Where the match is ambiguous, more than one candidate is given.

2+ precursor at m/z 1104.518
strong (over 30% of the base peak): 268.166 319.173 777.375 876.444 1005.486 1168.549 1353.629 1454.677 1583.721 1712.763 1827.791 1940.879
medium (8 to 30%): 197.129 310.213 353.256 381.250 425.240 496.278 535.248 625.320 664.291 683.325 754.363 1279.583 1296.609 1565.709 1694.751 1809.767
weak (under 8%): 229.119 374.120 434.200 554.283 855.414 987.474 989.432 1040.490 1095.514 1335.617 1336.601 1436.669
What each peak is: y3 +GSR = 319.173; y4 +D = 434.200; y5 +T = 535.248; y6 +E = 664.291; y7 +L = 777.375; y8 +V = 876.444; y9 +E = 1005.486; y10 +Y = 1168.549; y11 +Q = 1296.609; y12 +G = 1353.629; y13 +T = 1454.677; y14 +E = 1583.721; y15 +E = 1712.763; y16 +D = 1827.791; y17 +I = 1940.879; b3 +APV = 268.166; b4 +I = 381.250; b5 +D = 496.278; b6 +E = 625.320; b7 +E = 754.363; b8 +T = 855.414; b10 +GQ = 1040.490; y9-H2O = 987.474; y11-NH3 = 1279.583; y12-H2O = 1335.617; y12-NH3 = 1336.601; y13-H2O = 1436.669; y14-H2O = 1565.709; y15-H2O = 1694.751; y16-H2O = 1809.767; a4 = 353.256; parent-H2O^2+ = 1095.514; internal PV = 197.129; internal ID = 229.119; internal PVI = 310.213; internal DEE = 374.120; internal PVID = 425.240; internal PVIDE = 554.283; internal PVIDEE = 683.325
Interpretation: APVIDEETGQYEVLETDGSR
Confidence: 0.99
Modifications: none | Formula: C93H146N24O38 | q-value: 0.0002 | Order not shown by the fragments: A1-V3, G18-R20

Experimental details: Sample source (organism): Saccharomyces cerevisiae. Recorded for this sample: material: affinity pull-down eluate. Enzyme: trypsin. Recorded on Orbitrap Fusion Lumos. Fragment peaks have been charge-reduced to 1+ wherever their charge could be determined.